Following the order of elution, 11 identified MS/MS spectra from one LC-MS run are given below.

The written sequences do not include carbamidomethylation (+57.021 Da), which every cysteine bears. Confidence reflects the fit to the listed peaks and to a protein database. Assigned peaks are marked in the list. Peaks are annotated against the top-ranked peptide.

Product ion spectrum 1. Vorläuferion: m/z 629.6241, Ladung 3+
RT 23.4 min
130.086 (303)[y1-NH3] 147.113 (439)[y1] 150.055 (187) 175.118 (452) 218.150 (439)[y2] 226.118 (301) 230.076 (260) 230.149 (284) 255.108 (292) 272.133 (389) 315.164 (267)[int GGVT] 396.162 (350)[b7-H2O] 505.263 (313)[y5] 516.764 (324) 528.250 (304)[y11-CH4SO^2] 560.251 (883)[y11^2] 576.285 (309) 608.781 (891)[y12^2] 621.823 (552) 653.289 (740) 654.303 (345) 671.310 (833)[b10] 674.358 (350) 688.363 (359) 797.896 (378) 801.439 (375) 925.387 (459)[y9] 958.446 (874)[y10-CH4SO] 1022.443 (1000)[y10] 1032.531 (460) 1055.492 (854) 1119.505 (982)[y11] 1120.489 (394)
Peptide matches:
1. GGGGAGGVTGPPPDGM[Oxidation]TEGTAK, 0.90
Intensity explained: 52%
Neutral mass: 1885.850 Da
Order not fixed by the main ion series: G1-G10, D14-T17, E18-T20

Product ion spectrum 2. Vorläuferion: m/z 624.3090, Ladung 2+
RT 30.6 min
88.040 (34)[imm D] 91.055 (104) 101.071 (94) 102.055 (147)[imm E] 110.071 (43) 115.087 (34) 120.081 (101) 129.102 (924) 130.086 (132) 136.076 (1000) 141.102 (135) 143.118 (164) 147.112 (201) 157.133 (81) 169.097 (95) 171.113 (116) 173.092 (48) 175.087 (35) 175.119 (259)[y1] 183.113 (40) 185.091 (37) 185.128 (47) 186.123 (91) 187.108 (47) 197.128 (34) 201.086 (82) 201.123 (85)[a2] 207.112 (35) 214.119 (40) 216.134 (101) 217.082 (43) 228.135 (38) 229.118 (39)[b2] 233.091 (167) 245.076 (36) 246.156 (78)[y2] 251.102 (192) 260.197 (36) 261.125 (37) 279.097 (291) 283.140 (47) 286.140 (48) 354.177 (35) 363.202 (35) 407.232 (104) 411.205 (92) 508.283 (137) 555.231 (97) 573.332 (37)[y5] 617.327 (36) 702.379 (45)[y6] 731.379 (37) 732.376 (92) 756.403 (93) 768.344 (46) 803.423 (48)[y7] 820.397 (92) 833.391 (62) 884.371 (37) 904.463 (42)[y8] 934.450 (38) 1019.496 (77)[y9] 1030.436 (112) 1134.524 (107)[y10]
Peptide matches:
1. IDDTTEVVEAR, 0.90
Intensity explained: 14%
Neutral mass: 1246.603 Da
Order not fixed by the main ion series: V7-E9

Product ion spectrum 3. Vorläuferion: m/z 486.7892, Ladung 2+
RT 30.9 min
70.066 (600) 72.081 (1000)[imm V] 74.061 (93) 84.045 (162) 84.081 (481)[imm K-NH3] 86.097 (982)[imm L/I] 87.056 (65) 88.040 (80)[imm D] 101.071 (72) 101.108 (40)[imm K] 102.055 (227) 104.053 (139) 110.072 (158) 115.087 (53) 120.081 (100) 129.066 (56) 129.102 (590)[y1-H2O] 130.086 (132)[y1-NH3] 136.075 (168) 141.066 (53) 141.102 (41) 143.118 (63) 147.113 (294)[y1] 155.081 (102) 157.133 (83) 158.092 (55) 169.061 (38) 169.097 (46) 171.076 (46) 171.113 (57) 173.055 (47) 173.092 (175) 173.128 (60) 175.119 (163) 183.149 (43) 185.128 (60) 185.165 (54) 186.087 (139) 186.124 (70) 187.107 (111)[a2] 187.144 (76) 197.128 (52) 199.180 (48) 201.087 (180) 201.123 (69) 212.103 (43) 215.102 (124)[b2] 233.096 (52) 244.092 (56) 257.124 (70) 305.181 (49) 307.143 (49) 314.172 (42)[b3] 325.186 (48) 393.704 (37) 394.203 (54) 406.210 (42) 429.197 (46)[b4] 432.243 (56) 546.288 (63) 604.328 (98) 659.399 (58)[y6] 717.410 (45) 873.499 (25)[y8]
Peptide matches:
1. VDVDVIGKK, 0.98
Intensity explained: 47%
Neutral mass: 971.564 Da
Order not fixed by the main ion series: V5-K8

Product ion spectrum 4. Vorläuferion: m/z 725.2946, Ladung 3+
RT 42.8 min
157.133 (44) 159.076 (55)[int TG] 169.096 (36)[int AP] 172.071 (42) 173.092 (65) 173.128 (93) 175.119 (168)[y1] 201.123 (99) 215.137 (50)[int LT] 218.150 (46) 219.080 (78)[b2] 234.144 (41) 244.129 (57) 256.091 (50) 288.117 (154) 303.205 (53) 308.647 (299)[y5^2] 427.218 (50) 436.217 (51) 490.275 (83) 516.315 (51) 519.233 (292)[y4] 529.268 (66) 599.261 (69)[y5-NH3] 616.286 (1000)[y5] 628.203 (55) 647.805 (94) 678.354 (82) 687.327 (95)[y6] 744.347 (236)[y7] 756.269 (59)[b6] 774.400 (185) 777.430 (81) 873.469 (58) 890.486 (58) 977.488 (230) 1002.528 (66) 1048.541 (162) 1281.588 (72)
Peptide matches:
1. AM[Oxidation]M[Oxidation]DFQLTGDCQGAPPSCR, 0.90
Intensity explained: 53%
Neutral mass: 2172.862 Da
Order not fixed by the main ion series: A1-M2, M3-Q6, L7-Q12, P16-C18

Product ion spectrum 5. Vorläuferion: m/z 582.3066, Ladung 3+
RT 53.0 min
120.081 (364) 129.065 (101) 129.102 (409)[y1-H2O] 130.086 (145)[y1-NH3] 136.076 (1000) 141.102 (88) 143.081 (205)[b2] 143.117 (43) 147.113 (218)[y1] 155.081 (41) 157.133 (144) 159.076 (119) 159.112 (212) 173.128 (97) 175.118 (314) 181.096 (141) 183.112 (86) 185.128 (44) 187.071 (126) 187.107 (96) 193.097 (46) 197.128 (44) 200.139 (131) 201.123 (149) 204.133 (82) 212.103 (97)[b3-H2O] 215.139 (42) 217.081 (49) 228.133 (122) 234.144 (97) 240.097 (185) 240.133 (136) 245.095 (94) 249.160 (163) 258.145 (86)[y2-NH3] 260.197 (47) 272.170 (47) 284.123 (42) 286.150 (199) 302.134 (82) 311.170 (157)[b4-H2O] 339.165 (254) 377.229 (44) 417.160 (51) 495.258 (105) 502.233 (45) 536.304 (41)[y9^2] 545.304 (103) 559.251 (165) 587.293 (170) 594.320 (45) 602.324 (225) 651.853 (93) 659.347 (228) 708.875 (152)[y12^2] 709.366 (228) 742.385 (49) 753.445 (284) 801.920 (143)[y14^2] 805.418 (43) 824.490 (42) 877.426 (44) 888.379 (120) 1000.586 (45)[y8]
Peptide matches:
1. AASVDTEAILDREVQK, 0.90
Intensity explained: 19%
Neutral mass: 1743.898 Da
Order not fixed by the main ion series: S3-V4, D5-E7, I9-Q15

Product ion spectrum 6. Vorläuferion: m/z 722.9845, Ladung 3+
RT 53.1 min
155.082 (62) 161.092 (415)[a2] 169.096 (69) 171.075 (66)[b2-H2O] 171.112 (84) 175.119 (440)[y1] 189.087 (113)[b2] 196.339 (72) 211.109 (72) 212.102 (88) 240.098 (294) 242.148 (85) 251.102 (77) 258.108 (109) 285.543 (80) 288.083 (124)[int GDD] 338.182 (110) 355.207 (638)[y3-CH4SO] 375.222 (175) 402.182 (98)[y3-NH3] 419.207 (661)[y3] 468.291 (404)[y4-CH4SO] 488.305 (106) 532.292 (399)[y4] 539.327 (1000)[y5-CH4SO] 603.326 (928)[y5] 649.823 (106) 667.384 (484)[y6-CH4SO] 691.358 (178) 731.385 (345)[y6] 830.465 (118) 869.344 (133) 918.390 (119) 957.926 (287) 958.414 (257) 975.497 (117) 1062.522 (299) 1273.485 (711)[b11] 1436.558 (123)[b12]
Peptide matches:
1. TSTDDRYFGDDYQALPM[Oxidation]R, 0.90
Intensity explained: 69%
Neutral mass: 2165.932 Da
Order not fixed by the main ion series: T1-S2, T3-D11, P16-M17

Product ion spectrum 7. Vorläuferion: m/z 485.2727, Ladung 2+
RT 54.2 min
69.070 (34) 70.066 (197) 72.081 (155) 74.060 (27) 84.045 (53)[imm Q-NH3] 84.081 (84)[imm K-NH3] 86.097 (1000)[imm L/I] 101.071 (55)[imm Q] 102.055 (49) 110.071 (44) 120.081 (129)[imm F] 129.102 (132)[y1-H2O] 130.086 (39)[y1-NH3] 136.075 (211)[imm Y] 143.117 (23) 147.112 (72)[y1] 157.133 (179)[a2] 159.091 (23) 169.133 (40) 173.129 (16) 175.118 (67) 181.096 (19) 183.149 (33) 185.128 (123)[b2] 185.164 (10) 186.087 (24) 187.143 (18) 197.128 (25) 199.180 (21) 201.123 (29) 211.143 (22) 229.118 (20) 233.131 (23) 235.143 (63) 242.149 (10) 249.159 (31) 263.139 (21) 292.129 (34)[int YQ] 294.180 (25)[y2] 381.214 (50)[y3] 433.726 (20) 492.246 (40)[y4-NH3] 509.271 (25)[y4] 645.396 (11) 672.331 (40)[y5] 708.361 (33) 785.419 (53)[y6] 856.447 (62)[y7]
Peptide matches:
1. IALYQSFK, 0.99
Intensity explained: 68%
Neutral mass: 968.531 Da
Order not fixed by the main ion series: none

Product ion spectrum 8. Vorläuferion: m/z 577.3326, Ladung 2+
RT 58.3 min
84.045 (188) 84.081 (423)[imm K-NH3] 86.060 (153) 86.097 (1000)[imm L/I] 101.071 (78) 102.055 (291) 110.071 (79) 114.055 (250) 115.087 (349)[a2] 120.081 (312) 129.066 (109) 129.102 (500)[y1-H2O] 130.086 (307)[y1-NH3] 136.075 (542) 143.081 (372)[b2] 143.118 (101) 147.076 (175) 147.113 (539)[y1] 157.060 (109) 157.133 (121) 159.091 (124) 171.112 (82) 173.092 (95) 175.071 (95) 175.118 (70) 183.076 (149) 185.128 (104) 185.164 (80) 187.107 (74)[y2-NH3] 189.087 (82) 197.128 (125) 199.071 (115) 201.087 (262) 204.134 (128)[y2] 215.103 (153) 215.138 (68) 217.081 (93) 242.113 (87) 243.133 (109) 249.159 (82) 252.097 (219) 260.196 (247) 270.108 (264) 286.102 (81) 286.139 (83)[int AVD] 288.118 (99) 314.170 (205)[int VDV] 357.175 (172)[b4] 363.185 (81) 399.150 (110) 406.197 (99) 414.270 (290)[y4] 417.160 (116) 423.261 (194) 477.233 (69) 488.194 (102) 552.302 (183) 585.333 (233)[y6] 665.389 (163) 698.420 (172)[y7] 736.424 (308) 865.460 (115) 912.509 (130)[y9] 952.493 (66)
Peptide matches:
1. AAVDVIGNPLGK, 0.99
Intensity explained: 42%
Neutral mass: 1152.651 Da
Order not fixed by the main ion series: G7-N8, P9-L10

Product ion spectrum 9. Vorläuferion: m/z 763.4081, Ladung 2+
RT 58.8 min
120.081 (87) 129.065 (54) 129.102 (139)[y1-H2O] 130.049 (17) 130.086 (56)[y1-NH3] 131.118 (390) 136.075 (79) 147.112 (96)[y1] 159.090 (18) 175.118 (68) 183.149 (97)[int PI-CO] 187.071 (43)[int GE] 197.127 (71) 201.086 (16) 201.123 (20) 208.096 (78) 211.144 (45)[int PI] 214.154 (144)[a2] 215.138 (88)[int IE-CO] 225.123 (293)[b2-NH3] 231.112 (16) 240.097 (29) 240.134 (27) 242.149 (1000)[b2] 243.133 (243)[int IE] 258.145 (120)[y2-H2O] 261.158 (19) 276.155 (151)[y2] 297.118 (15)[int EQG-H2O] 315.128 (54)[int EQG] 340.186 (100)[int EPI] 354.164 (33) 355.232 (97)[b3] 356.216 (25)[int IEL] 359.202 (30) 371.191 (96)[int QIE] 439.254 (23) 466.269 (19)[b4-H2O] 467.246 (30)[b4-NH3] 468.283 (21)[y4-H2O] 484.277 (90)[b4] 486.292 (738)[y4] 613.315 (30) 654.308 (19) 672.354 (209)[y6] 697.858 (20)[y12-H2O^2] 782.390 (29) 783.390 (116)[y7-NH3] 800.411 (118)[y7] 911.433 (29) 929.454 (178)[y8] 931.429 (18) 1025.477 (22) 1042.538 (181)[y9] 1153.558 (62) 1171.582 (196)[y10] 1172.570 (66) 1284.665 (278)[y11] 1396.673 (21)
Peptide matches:
1. IQIELEQGEPIEK, 0.99
Intensity explained: 79%
Neutral mass: 1524.802 Da
Order not fixed by the main ion series: I1-Q2, G8-E9, P10-I11

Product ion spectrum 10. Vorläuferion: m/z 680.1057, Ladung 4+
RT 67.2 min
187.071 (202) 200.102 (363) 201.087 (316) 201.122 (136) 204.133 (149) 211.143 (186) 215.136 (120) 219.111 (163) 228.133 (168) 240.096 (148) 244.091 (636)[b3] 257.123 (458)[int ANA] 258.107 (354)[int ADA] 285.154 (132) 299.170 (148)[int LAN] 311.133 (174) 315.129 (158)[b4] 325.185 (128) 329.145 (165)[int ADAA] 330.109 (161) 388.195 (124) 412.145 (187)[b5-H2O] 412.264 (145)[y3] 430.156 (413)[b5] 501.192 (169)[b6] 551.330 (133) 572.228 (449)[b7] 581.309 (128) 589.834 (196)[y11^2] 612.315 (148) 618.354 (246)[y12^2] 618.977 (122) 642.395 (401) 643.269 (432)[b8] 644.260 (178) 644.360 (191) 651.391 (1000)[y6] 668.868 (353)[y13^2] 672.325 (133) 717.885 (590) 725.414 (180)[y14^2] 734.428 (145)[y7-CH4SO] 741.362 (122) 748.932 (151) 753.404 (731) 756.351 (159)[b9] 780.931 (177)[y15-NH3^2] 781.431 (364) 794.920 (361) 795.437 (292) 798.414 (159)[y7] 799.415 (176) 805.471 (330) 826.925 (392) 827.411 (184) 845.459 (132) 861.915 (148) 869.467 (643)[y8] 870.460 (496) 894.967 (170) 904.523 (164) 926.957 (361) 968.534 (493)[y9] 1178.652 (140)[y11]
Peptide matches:
1. AGDADAAALANAQQLTGPIVAM[Oxidation]PAAHKK, 0.99
Intensity explained: 45%
Neutral mass: 2716.394 Da
Order not fixed by the main ion series: A1-D3, A10-Q14, P18-I19, P23-A25, H26-K28

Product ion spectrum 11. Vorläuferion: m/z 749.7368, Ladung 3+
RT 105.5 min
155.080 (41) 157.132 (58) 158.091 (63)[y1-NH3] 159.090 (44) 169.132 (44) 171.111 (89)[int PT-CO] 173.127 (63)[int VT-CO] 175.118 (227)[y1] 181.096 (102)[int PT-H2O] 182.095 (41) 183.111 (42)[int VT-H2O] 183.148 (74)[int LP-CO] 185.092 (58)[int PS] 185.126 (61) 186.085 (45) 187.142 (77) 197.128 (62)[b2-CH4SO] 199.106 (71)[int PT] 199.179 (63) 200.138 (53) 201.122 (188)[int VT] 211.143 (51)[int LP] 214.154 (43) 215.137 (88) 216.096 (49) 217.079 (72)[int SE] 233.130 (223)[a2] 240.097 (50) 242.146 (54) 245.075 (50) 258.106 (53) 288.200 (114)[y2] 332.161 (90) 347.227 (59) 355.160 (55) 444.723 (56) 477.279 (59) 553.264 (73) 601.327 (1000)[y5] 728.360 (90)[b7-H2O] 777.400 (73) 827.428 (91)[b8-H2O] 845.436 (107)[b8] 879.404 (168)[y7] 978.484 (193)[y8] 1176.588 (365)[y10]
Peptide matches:
1. M[Oxidation]ILDGVTVLLPTVYDPSELR, 0.90
Intensity explained: 72%
Neutral mass: 2246.189 Da
Order not fixed by the main ion series: M1-V8, P11-T12, Y14-D15, P16-E18

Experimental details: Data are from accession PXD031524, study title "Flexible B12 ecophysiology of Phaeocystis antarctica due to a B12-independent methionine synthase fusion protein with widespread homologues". The sample under study is from Phaeocystis antarctica. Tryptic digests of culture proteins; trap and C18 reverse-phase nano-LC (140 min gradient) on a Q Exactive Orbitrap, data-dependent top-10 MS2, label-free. Enzyme: trypsin. Acquired on Q Exactive.